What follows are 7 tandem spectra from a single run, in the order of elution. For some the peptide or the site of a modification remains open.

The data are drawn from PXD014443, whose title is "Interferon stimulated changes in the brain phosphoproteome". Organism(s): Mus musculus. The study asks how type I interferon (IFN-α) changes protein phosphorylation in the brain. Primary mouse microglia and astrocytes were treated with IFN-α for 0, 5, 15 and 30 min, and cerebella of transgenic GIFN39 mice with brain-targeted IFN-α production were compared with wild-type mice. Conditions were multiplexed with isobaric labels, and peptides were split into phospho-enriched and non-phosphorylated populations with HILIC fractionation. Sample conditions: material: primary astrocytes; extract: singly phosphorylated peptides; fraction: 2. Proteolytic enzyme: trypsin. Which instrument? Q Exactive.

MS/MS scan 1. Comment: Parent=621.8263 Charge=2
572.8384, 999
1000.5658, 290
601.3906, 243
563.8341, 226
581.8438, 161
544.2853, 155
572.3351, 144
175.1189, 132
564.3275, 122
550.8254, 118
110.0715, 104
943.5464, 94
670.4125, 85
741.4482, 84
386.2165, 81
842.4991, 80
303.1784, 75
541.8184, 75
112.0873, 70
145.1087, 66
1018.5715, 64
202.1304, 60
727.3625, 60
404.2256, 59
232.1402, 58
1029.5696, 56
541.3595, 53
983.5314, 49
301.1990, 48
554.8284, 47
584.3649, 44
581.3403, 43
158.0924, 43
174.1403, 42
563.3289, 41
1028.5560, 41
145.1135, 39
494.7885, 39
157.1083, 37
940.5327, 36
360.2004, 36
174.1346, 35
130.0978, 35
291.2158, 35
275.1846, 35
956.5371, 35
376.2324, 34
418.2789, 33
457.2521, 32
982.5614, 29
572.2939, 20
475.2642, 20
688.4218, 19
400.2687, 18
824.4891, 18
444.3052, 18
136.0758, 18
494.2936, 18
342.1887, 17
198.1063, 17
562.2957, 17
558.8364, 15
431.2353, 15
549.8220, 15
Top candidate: [iTRAQ4plex]-GTTAS[Phospho]PK[iTRAQ4plex]GR 99%
Modifications: an iTRAQ 4-plex tag on the N-terminus, phosphorylation on S5 and an iTRAQ 4-plex tag on K7
Elemental formula: C43[13C]6H88N15[15N]2O18P
Precursor error: +0.6 ppm
Taxon: Mus musculus
Fragment matches:
precursor-H3PO4²⁺: 572.8384
y4: 601.3906
b5-H3PO4: 544.2853
y1: 175.1189
y8-H3PO4: 943.5464
y5-H3PO4: 670.4125
y6-H3PO4: 741.4482
b3-H2O: 386.2165
y7-H3PO4: 842.4991
b2: 303.1784
R-NH3 immonium: 112.0873
intact tag: 145.1087
b1: 202.1304
b3: 404.2256
y2: 232.1402
y4²⁺: 301.1990
y4-NH3: 584.3649
y1-NH3: 158.0924
y1-H2O: 157.1083
a1: 174.1346
a2: 275.1846
a3: 376.2324
b4-H2O: 457.2521
b4: 475.2642

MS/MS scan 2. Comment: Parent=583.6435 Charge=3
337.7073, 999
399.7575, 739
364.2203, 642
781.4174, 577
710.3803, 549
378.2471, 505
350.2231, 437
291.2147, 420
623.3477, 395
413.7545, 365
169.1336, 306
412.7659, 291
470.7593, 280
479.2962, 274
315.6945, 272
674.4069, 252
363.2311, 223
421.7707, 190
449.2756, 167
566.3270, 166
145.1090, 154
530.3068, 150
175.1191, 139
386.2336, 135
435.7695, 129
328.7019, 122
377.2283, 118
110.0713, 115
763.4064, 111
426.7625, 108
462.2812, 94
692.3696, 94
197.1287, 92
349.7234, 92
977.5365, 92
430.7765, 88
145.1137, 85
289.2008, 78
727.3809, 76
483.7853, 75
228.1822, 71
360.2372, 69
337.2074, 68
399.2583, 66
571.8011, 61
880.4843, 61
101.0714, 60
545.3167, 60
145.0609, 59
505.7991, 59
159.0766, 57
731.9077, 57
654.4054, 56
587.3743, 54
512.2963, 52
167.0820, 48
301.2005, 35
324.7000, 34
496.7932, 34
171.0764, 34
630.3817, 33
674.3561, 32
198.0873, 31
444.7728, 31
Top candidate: [iTRAQ4plex]-SK[iTRAQ4plex]TS[Phospho]PVASGSTSK[iTRAQ4plex] 70%; [iTRAQ4plex]-S[Phospho]K[iTRAQ4plex]TSPVASGSTSK[iTRAQ4plex] 15%; [iTRAQ4plex]-SK[iTRAQ4plex]T[Phospho]SPVASGSTSK[iTRAQ4plex] 15%
Taxon: Mus musculus
Fragment matches for the first candidate:
b4-H3PO4²⁺: 337.7073
y7: 781.4174
y6: 710.3803
y2: 378.2471
y1: 291.2147
y5: 623.3477
int. PV-CO: 169.1336
y3: 479.2962
b4-H3PO4: 674.4069
y4: 566.3270
intact tag: 145.1090
b5-H3PO4²⁺: 386.2336
b6-H3PO4²⁺: 435.7695
y7-H2O: 763.4064
y6-H2O: 692.3696
int. PV: 197.1287
y9: 977.5365
y2-H2O: 360.2372
y8: 880.4843
int. SG: 145.0609
int. AS: 159.0766
b3-H2O: 587.3743

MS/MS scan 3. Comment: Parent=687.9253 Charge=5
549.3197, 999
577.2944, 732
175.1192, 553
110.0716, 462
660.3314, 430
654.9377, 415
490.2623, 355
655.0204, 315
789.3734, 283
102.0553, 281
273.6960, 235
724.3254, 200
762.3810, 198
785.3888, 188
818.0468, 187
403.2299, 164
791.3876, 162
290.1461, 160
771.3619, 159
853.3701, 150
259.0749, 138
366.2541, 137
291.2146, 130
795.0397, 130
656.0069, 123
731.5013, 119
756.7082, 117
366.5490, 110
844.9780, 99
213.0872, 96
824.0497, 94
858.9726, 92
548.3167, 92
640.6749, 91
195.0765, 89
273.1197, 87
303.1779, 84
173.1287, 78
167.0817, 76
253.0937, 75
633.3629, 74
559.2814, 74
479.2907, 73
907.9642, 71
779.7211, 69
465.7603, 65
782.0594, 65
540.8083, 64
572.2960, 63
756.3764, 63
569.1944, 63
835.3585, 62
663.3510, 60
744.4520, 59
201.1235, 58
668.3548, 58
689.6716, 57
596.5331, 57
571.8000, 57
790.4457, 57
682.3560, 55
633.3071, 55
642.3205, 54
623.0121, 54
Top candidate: [iTRAQ4plex]-K[iTRAQ4plex]TPEGRAS[Phospho]PALGSGHHDGSGDSLEM[Oxidation]SSLDR 98%
Modifications: an iTRAQ 4-plex tag on the N-terminus, an iTRAQ 4-plex tag on K1, phosphorylation on S8 and oxidation on M25
Elemental formula: C131[13C]6H224N43[15N]2O54PS
Precursor error: +3.9 ppm
Fragment matches:
b8-H3PO4²⁺: 549.3197
y5: 577.2944
y1: 175.1192
H immonium: 110.0716
y6-CH4SO: 660.3314
y4: 490.2623
y7-CH4SO: 789.3734
E immonium: 102.0553
y6: 724.3254
y3: 403.2299
y2: 290.1461
y7: 853.3701
b21³⁺: 795.0397
b22³⁺: 824.0497
b15-H3PO4²⁺: 858.9726
y2-NH3: 273.1197
int. SL-CO: 173.1287
int. HD: 253.0937
b10-H3PO4²⁺: 633.3629
y5-H2O: 559.2814
b6²⁺: 479.2907
b15²⁺: 907.9642
y7-H2O: 835.3585
b4: 744.4520
int. SL: 201.1235
b17³⁺: 689.6716
b14-H3PO4²⁺: 790.4457
b10²⁺: 682.3560

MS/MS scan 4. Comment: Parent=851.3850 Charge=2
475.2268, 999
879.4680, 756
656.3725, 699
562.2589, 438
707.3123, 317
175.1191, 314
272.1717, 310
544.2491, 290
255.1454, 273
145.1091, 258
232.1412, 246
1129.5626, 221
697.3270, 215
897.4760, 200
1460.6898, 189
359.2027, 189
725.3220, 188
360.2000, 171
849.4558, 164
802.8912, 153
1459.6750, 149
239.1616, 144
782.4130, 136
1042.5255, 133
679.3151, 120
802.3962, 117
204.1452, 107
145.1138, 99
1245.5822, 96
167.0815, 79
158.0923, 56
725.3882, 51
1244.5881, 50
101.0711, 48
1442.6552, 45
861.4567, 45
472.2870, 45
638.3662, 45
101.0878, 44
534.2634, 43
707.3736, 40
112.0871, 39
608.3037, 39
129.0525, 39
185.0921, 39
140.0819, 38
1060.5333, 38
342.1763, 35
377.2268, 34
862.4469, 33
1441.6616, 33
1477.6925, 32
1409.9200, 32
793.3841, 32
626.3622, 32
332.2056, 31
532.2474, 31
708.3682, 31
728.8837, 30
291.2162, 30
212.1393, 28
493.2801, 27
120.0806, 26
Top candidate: [iTRAQ4plex]-SQDSYPGS[Phospho]PSLSPR 98%
Modifications: an iTRAQ 4-plex tag on the N-terminus and phosphorylation on S8
Elemental formula: C66[13C]3H109N19[15N]O28P
Precursor error: +1.5 ppm
Taxon: Mus musculus
Fragment matches:
b3: 475.2268
y9-H3PO4: 879.4680
y6: 656.3725
b4: 562.2589
b5-H2O: 707.3123
y1: 175.1191
y2: 272.1717
b4-H2O: 544.2491
y2-NH3: 255.1454
intact tag: 145.1091
b1: 232.1412
y11-H3PO4: 1129.5626
a5: 697.3270
y3: 359.2027
b5: 725.3220
b2: 360.2000
precursor-H3PO4²⁺ iso1: 802.8912
y8-H3PO4: 782.4130
y10-H3PO4: 1042.5255
precursor-H3PO4²⁺: 802.3962
a1: 204.1452
b11-H3PO4: 1245.5822
int. PS-H2O: 167.0815
y1-NH3: 158.0923
y7-H3PO4: 725.3882
y12-H3PO4: 1244.5881
Q immonium: 101.0711
y4: 472.2870
y6-H2O: 638.3662
a4: 534.2634
R-NH3 immonium: 112.0871
int. PS: 185.0921
y3-NH3: 342.1763
a2: 332.2056

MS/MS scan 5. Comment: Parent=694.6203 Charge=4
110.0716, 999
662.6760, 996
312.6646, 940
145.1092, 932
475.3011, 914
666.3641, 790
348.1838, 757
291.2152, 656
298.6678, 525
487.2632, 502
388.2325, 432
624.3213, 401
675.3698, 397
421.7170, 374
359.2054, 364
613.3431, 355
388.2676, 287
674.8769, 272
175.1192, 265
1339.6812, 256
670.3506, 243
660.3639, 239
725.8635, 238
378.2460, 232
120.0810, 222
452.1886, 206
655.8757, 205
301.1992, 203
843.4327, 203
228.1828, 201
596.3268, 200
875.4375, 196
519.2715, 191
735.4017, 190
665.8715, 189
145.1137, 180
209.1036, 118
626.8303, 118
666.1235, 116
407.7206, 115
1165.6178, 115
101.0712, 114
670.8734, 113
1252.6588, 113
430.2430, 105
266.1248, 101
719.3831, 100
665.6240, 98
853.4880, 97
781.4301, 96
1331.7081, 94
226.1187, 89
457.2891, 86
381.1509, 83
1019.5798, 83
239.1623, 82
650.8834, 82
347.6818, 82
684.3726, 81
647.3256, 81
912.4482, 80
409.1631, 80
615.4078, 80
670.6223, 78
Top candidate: [iTRAQ4plex]-VDAGHAFLTK[iTRAQ4plex]PPAREPASS[Phospho]PSK[iTRAQ4plex] 75%; [iTRAQ4plex]-VDAGHAFLTK[iTRAQ4plex]PPAREPAS[Phospho]SPSK[iTRAQ4plex] 15%; [iTRAQ4plex]-VDAGHAFLT[Phospho]K[iTRAQ4plex]PPAREPASSPSK[iTRAQ4plex] 10%
Taxon: Mus musculus
Fragment matches for the first candidate:
H immonium: 110.0716
b5²⁺: 312.6646
intact tag: 145.1092
y3: 475.3011
b6²⁺: 348.1838
y1: 291.2152
b4: 487.2632
b5: 624.3213
y12-H3PO4²⁺: 675.3698
b7²⁺: 421.7170
b2: 359.2054
y2: 378.2460
F immonium: 120.0810
b10-H2O²⁺: 655.8757
a5: 596.3268
int. HA: 209.1036
b3: 430.2430
int. AGH: 266.1248
y3-H2O: 457.2891
int. DAGH: 381.1509

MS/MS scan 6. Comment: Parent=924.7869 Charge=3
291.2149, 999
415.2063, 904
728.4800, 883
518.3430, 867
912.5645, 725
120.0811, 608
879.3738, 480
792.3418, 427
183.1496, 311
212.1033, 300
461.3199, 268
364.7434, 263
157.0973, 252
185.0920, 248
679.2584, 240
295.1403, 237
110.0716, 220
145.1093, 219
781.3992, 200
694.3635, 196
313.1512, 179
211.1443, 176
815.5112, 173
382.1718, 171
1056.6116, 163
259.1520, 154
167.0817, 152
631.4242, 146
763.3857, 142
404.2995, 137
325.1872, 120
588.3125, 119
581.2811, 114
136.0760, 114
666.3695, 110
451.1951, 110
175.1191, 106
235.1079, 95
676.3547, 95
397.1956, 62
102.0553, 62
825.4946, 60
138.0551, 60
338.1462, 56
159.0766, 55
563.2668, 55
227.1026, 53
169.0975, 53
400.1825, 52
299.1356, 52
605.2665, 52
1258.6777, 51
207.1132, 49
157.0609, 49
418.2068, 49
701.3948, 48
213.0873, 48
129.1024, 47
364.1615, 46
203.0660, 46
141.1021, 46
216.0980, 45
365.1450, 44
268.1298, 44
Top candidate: [iTRAQ4plex]-NSS[Phospho]PSISPNTSFASDGSPSPLGGIK[iTRAQ4plex] 80%; [iTRAQ4plex]-NS[Phospho]SPSISPNTSFASDGSPSPLGGIK[iTRAQ4plex] 15%
Taxon: Mus musculus
Fragment matches for the first candidate:
y1: 291.2149
b3-H3PO4: 415.2063
y6: 728.4800
y4: 518.3430
y8: 912.5645
F immonium: 120.0811
b7-H2O: 879.3738
b6-H2O: 792.3418
int. PL-CO: 183.1496
int. PN: 212.1033
y3: 461.3199
y6²⁺: 364.7434
int. PS-CO: 157.0973
int. PS: 185.0920
b5-H2O: 679.2584
int. PNT-H2O: 295.1403
intact tag: 145.1093
int. PNT: 313.1512
int. PL: 211.1443
y7: 815.5112
y10: 1056.6116
b1: 259.1520
int. PS-H2O: 167.0817
y5: 631.4242
y2: 404.2995
int. PLGG: 325.1872
int. SF: 235.1079
int. AS: 159.0766
int. SPNT: 400.1825
int. SPN: 299.1356
y12: 1258.6777
int. SF-CO: 207.1132
int. SD: 203.0660
int. NT: 216.0980

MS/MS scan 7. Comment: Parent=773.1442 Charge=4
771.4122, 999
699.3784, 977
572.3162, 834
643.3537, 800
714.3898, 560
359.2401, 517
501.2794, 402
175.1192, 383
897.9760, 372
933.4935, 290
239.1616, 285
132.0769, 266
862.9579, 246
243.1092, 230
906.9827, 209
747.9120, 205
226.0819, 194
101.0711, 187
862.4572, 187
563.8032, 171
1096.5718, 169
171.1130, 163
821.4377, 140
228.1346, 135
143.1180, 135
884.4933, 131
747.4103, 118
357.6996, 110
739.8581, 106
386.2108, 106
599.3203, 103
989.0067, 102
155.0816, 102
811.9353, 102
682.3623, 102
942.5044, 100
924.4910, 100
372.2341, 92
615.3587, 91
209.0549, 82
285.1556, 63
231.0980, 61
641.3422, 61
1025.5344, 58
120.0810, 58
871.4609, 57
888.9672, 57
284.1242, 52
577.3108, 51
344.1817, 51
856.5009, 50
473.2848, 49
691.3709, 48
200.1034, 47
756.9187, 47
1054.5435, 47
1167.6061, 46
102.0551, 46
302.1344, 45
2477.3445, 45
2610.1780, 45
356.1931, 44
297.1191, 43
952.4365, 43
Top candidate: [iTRAQ4plex]-LNEAAAGLNQAATELVQASRGT[Phospho]PQDLAR 55%; [iTRAQ4plex]-LNEAAAGLNQAATELVQAS[Phospho]RGTPQDLAR 45%
Taxon: Mus musculus
Fragment matches for the first candidate:
b7: 771.4122
y6: 699.3784
b4: 572.3162
b5: 643.3537
b6: 714.3898
y3: 359.2401
b3: 501.2794
y1: 175.1192
y17-H3PO4²⁺: 897.9760
y18-H3PO4²⁺: 933.4935
y16-H3PO4²⁺ iso1: 862.9579
int. NQ: 243.1092
y14-H3PO4²⁺ iso1: 747.9120
Q immonium: 101.0711
y16-H3PO4²⁺: 862.4572
b21-H2O²⁺: 1096.5718
int. GL: 171.1130
int. LN: 228.1346
int. GL-CO: 143.1180
b8: 884.4933
y14-H3PO4²⁺: 747.4103
y13²⁺: 739.8581
y15-H3PO4²⁺: 811.9353
b2: 372.2341
a5: 615.3587
int. GLN: 285.1556
int. TE: 231.0980
y12-H3PO4²⁺: 641.3422
int. ATE-H2O: 284.1242
y11-H3PO4²⁺: 577.3108
int. TEL: 344.1817
a8: 856.5009
a3: 473.2848
int. QA: 200.1034
y20-H3PO4²⁺: 1054.5435
E immonium: 102.0551
int. ATE: 302.1344
int. LNQ: 356.1931